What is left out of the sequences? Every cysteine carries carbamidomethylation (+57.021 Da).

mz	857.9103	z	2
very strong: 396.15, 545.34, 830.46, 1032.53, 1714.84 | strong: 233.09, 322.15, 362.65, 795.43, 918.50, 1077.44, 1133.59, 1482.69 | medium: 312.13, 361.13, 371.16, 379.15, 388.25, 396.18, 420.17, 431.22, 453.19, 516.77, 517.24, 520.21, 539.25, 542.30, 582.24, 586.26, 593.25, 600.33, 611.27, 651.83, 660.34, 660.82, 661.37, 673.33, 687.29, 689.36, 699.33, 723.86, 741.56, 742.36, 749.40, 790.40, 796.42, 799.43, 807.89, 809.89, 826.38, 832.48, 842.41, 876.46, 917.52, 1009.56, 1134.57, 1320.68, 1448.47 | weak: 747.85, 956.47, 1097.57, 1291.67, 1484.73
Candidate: TMYWTDSGLDKIER (secure)
PTMs: none; Formula: C75H115N19O25S; Calculated monoisotopic mass: 1713.8032 Da; Mass error: +1.6 ppm; Intensity explained: 34%; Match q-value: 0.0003
Assignments:
ion	m/z
y(4)	545.34
y(7)	830.46
y(8)	917.52
y(9)	1032.53
y(9) 2+	516.77
y(10)	1133.59
y(11) 2+	660.34
b(2)	233.09
b(3)	396.15
b(4)	582.24
y(11)-NH3 2+	651.83

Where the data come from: Sample source (organism): Mus musculus. Conditions of this sample: material: sperm from caudal epididymis; time: 8 weeks old; multiplexed genotypes: Tmem232 knockout and wild type. Protease used: trypsin. Instrument for these spectra: timsTOF Pro. Processing: isotope clusters collapsed and converted to charge 1; other peaks left as measured.